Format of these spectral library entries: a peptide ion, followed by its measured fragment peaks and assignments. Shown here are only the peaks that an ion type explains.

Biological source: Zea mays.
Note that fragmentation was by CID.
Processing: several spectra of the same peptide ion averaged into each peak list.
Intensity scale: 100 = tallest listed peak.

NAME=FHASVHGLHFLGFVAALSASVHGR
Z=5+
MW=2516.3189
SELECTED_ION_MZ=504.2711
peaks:
232.1398: 8 (y2)
256.1603: 5 (AAL internal)
285.1297: 5 (b2)
313.6688: 5 (y6^2+)
338.1529: 4 (b3-H2O)
352.1656: 6 (y3-NH3)
356.1678: 10 (b3)
369.1944: 19 (y3)
375.2001: 10 (GFVA internal)
389.2117: 8 (FVAA internal)
440.2435: 5 (y9-H2O^2+)
449.2433: 3 (y9^2+)
468.2659: 14 (y4)
484.7312: 7 (b9-H2O^2+)
484.7590: 6 (y10^2+)
493.7417: 34 (b9^2+)
555.2896: 44 (y5)
556.3013: 5 (y5 iso1)
567.2747: 13 (b10^2+)
567.7838: 6 (b10^2+ iso1)
602.3115: 6 (b17^3+)
608.3250: 3 (y6-H2O)
623.8139: 7 (b11^2+)
626.3290: 45 (y6)
652.3233: 26 (b12^2+)
661.3205: 8 (b6-H2O)
695.3735: 4 (y7-H2O)
696.3357: 10 (y7-NH3)
713.3605: 100 (y7)
725.8659: 12 (b13^2+)
736.3440: 10 (b7)
809.4207: 4 (y8-NH3)
810.9251: 5 (b15^2+)
821.4239: 11 (a8)
822.4392: 8 (a8 iso1)
826.4364: 10 (y8)
849.4238: 33 (b8)
882.4718: 5 (y17-H2O^2+)
897.4666: 7 (y9)
968.5243: 9 (y10)
986.4884: 13 (b9)
Match probability: 99%

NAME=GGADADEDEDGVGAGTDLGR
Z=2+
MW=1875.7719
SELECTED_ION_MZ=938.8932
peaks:
232.1401: 9 (y2)
244.0851: 14 (GAD internal)
283.1022: 8 (b4-H2O)
301.1093: 8 (b4)
487.1632: 5 (b6)
561.2935: 5 (y5)
618.3113: 33 (y6)
689.3431: 25 (y7)
690.3570: 14 (y7 iso1)
731.2334: 7 (b8)
744.3076: 7 (y15-H2O^2+)
746.3586: 100 (y8)
837.8277: 8 (y17-NH3^2+)
860.2562: 7 (b9)
902.4552: 57 (y10)
903.4472: 9 (y10 iso1)
929.8820: 9 (precursor-H2O^2+)
930.3728: 23 (precursor-NH3^2+)
975.2997: 9 (b10)
1017.4713: 9 (y11)
1032.3270: 6 (b11)
1033.3461: 6 (b11 iso1)
1113.3898: 10 (b12-H2O)
1129.4949: 7 (y12-NH3)
1146.5251: 8 (y12)
1259.4641: 5 (b14)
1260.4553: 5 (b14 iso1)
1261.5256: 7 (y13)
1390.5905: 7 (y14)
1417.5472: 6 (b16)
1645.6360: 10 (b18)
Match probability: 99%